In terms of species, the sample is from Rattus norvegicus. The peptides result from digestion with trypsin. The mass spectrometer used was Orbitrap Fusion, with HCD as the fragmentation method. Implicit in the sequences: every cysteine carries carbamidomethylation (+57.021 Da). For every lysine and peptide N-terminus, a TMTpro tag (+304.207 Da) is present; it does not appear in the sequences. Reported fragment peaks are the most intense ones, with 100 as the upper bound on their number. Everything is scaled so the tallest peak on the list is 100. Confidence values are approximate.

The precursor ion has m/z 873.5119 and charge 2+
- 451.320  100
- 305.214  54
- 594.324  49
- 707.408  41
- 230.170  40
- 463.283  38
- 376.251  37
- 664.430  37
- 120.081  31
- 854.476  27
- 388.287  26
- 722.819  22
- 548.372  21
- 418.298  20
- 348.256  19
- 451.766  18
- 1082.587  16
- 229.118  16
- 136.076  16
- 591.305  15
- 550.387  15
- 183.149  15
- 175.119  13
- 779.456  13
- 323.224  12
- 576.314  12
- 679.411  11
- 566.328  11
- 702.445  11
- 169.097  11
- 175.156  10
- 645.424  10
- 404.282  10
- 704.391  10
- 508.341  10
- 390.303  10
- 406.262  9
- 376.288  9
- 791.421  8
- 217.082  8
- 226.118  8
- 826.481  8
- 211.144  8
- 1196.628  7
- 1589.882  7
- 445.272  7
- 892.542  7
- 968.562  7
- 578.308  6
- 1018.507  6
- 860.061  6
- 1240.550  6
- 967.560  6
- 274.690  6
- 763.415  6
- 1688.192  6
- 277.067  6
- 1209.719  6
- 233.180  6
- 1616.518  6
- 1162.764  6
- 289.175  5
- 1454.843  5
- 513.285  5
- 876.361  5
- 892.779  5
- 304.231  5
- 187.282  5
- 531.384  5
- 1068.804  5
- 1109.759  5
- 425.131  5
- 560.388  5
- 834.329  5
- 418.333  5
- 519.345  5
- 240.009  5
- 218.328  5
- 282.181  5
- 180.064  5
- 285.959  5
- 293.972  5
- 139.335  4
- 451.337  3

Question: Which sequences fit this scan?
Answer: ASMLFLDNVK, very strong, 99%

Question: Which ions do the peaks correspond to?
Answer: 120.081 immonium F, 229.118 int. LD, 305.214 cleaved tag, 348.256 a_1, 376.251 b_1, 445.272 b_2-18, 451.320 y_1, 463.283 b_2, 550.387 y_2, 566.328 a_3, 576.314 b_3-18, 594.324 b_3, 664.430 y_3, 679.411 a_4, 707.408 b_4, 779.456 y_4, 826.481 a_5, 854.476 b_5, 892.542 y_5, 967.560 b_6, 968.562 b_6 13C, 1082.587 b_7, 1196.628 b_8

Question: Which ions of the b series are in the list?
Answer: b1, b2, b3, b4, b5, b6, b7 and b8.

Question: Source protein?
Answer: Family with sequence similarity 151, member B (Fam151b, A0ABZ3NNM5), residues 112 to 121.

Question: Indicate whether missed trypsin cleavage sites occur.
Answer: Zero.